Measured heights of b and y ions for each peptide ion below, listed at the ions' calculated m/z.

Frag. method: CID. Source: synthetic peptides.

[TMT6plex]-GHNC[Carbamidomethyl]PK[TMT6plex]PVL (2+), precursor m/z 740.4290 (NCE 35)
287.192 = 400 (b1)
424.251 = 800 (b2)
471.786 = 100 (y6++)
528.807 = 200 (y7++)
538.294 = 1000 (b3)
576.821 = 10000 (b6++)
597.337 = 900 (y8++)
625.347 = 1899 (b7++)
674.882 = 7202 (b8++)
685.481 = 700 (y4)
698.324 = 2100 (b4)
782.534 = 2600 (y5)
795.377 = 100 (b5)
942.564 = 1000 (y6)
1056.607 = 1400 (y7)
1152.635 = 500 (b6)
1193.666 = 500 (y8)
1249.688 = 200 (b7)

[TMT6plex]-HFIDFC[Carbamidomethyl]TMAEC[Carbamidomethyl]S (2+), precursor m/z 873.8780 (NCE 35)
266.081 = 900 (y2)
367.229 = 500 (b1)
395.123 = 500 (y3)
466.160 = 500 (y4)
514.298 = 1100 (b2)
525.257 = 300 (b6++)
575.781 = 900 (b7++)
597.201 = 800 (y5)
627.382 = 5898 (b3)
641.302 = 1400 (b8++)
676.820 = 4299 (b9++)
698.248 = 500 (y6)
741.341 = 10000 (b10++)
742.409 = 5000 (b4)
821.357 = 7998 (b11++)
858.279 = 1400 (y7)
889.477 = 1899 (b5)
1005.347 = 1899 (y8)
1049.508 = 1100 (b6)
1120.374 = 1000 (y9)
1150.555 = 1899 (b7)
1233.458 = 2700 (y10)
1281.596 = 4399 (b8)
1352.633 = 3101 (b9)
1380.527 = 300 (y11)
1481.675 = 2500 (b10)

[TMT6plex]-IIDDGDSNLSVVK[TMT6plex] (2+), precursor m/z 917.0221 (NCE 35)
343.254 = 2200 (b1)
376.276 = 3501 (y1)
444.789 = 100 (y6++)
456.338 = 1600 (b2)
475.344 = 2800 (y2)
488.305 = 300 (y7++)
571.365 = 6899 (b3)
574.413 = 1300 (y3)
661.445 = 2500 (y4)
686.392 = 10000 (b4)
743.414 = 500 (b5)
774.529 = 1200 (y5)
858.441 = 8101 (b6)
888.572 = 800 (y6)
945.473 = 500 (b7)
975.604 = 7700 (y7)
1059.516 = 1600 (b8)
1090.631 = 600 (y8)
1147.652 = 8101 (y9)
1172.600 = 1600 (b9)
1259.632 = 1000 (b10)
1262.679 = 5000 (y10)
1358.700 = 1200 (b11)
1377.706 = 1700 (y11)
1457.769 = 2100 (b12)
1490.790 = 2100 (y12)

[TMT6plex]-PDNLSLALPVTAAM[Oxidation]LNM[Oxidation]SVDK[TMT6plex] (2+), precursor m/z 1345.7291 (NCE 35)
442.250 = 1428 (b2)
669.377 = 476 (b4)
756.409 = 952 (b5)
869.493 = 1904 (b6)
938.481 = 476 (y6)
940.530 = 4761 (b7)
1053.614 = 10000 (b8)
1198.601 = 476 (y8)
1249.735 = 1904 (b10)
1269.638 = 476 (y9)
1421.820 = 952 (b12)
1441.723 = 952 (y11)
1492.857 = 476 (b13)
1637.844 = 6191 (y13)
1639.893 = 1428 (b14)
1750.928 = 1428 (y14)
1752.977 = 476 (b15)
1821.965 = 952 (y15)

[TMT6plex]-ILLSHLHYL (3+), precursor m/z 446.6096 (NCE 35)
132.102 = 200 (y1)
216.616 = 100 (y3++)
273.158 = 600 (y4++)
295.165 = 2500 (y2)
341.687 = 2500 (y5++)
343.254 = 1500 (b1)
385.203 = 1600 (y6++)
397.260 = 1500 (b5++)
432.224 = 3101 (y3)
453.802 = 200 (b6++)
456.338 = 1300 (b2)
498.287 = 200 (y8++)
522.332 = 10000 (b7++)
545.308 = 1300 (y4)
569.422 = 1700 (b3)
603.863 = 5898 (b8++)
656.454 = 1100 (b4)
682.367 = 600 (y5)
769.399 = 600 (y6)
793.513 = 300 (b5)
906.597 = 900 (b6)

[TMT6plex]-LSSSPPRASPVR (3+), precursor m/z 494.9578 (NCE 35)
175.119 = 2400 (y1)
343.254 = 800 (b1)
371.240 = 500 (y3)
430.286 = 500 (b2)
440.262 = 1100 (y8++)
458.272 = 700 (y4)
477.782 = 1700 (b7++)
483.778 = 700 (y9++)
513.301 = 200 (b8++)
517.318 = 600 (b3)
527.294 = 400 (y10++)
529.309 = 1700 (y5)
556.817 = 3899 (b9++)
570.810 = 2400 (y11++)
604.350 = 3899 (b4)
605.343 = 1700 (b10++)
654.877 = 10000 (b11++)

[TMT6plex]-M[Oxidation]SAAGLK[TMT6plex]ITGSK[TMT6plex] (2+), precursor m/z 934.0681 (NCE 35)
376.276 = 7734 (y1)
377.206 = 3733 (b1)
463.308 = 2267 (y2)
464.238 = 800 (b2)
520.329 = 7998 (y3)
535.275 = 3201 (b3)
546.363 = 2400 (y6++)
567.341 = 400 (b7++)
602.905 = 6133 (y7++)
606.312 = 3867 (b4)
621.377 = 8535 (y4)
623.883 = 1333 (b8++)
631.416 = 5068 (y8++)
663.333 = 2800 (b5)
666.934 = 6001 (y9++)
674.407 = 400 (b9++)
702.918 = 7065 (b10++)
734.461 = 7598 (y5)
746.434 = 10000 (b11++)
776.417 = 2932 (b6)
1091.719 = 7065 (y6)
1133.675 = 4800 (b7)
1204.803 = 3333 (y7)
1246.759 = 5332 (b8)
1261.824 = 5601 (y8)
1332.861 = 6265 (y9)
1347.807 = 3333 (b9)
1403.899 = 1600 (y10)
1404.828 = 2800 (b10)
1490.931 = 4534 (y11)
1491.860 = 9468 (b11)

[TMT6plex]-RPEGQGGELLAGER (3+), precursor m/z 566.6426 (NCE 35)
175.119 = 2000 (y1)
193.639 = 200 (b1++)
242.166 = 300 (b2++)
304.162 = 300 (y2)
306.687 = 3301 (b3++)
335.198 = 900 (b4++)
361.183 = 2100 (y3)
386.271 = 900 (b1)
394.219 = 200 (y7++)
399.227 = 1801 (b5++)
427.738 = 1200 (b6++)
432.220 = 5801 (y4)
451.241 = 100 (y9++)
456.248 = 1801 (b7++)
483.324 = 200 (b2)
515.270 = 100 (y10++)
520.770 = 10000 (b8++)
543.781 = 100 (y11++)
545.304 = 6499 (y5)
577.312 = 5801 (b9++)
612.367 = 600 (b3)
633.854 = 7598 (b10++)
656.828 = 400 (y13++)
658.388 = 5098 (y6)
669.388 = 9102 (b4)
697.883 = 6499 (b12++)
762.404 = 7598 (b13++)
787.431 = 900 (y7)
797.447 = 300 (b5)
844.452 = 1200 (y8)
854.468 = 100 (b6)
901.474 = 2200 (y9)
911.490 = 300 (b7)
1029.532 = 200 (y10)
1040.532 = 700 (b8)
1086.554 = 1500 (y11)
1153.616 = 500 (b9)
1266.700 = 100 (b10)
1312.649 = 400 (y13)

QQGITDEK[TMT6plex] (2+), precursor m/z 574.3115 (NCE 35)
257.124 = 400 (b2)
314.146 = 100 (b3)
361.200 = 200 (y4++)
376.276 = 4900 (y1)
417.742 = 400 (y5++)
427.230 = 900 (b4)
446.253 = 400 (y6++)
505.318 = 3101 (y2)
510.282 = 500 (y7++)
528.278 = 400 (b5)
620.345 = 3799 (y3)
643.305 = 300 (b6)
721.393 = 10000 (y4)
772.347 = 400 (b7)
891.498 = 1899 (y6)

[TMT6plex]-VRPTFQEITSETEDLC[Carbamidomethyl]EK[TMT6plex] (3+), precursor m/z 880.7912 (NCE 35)
329.239 = 353 (b1)
376.276 = 1882 (y1)
415.758 = 235 (b5++)
479.787 = 235 (b6++)
485.340 = 235 (b2)
505.318 = 1412 (y2)
544.309 = 2588 (b7++)
562.279 = 235 (y7++)
600.851 = 2000 (b8++)
651.374 = 2235 (b9++)
665.349 = 3882 (y3)
670.316 = 118 (y9++)
683.440 = 235 (b4)
694.890 = 941 (b10++)
759.412 = 3999 (b11++)
777.382 = 353 (y11++)
778.433 = 2942 (y4)
809.936 = 2588 (b12++)
830.509 = 2235 (b5)
841.903 = 471 (y12++)
893.460 = 2118 (y5)
931.970 = 10000 (b14++)
958.567 = 353 (b6)
979.467 = 471 (y14++)
988.512 = 2942 (b15++)
1022.503 = 1647 (y6)
1068.528 = 1294 (b16++)
1078.517 = 235 (y16++)
1087.610 = 1177 (b7)
1123.550 = 1765 (y7)
1133.049 = 1765 (b17++)
1156.568 = 235 (y17++)
1200.694 = 1059 (b8)
1252.593 = 471 (y8)
1301.741 = 471 (b9)
1339.625 = 588 (y9)
1388.774 = 235 (b10)
1440.673 = 471 (y10)
1517.816 = 353 (b11)

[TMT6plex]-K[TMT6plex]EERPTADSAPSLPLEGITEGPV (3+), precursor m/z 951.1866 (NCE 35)
272.160 = 200 (y3)
401.203 = 300 (y4)
423.260 = 100 (b3++)
501.311 = 200 (b4++)
502.251 = 600 (y5)
587.428 = 100 (b1)
615.335 = 200 (y6)
635.880 = 400 (b7++)
672.356 = 400 (y7)
693.393 = 3301 (b8++)
716.471 = 200 (b2)
736.909 = 500 (b9++)
772.428 = 3799 (b10++)
801.399 = 300 (y8)
820.954 = 500 (b11++)
845.513 = 600 (b3)
864.470 = 1300 (b12++)
914.483 = 3101 (y9)
921.012 = 7500 (b13++)
969.538 = 400 (b14++)
1001.614 = 200 (b4)
1011.536 = 3799 (y10)
1026.080 = 1300 (b15++)
1090.602 = 3501 (b16++)
1098.667 = 200 (b5)
1119.113 = 1700 (b17++)
1124.620 = 100 (y11)
1133.066 = 200 (y22++)
1175.655 = 6802 (b18++)
1199.715 = 200 (b6)
1211.652 = 500 (y12)
1226.178 = 1200 (b19++)
1270.752 = 100 (b7)
1290.700 = 3799 (b20++)
1308.705 = 1300 (y13)
1319.210 = 10000 (b21++)
1379.742 = 100 (y14)
1385.779 = 200 (b8)
1466.774 = 400 (y15)
1543.848 = 200 (b10)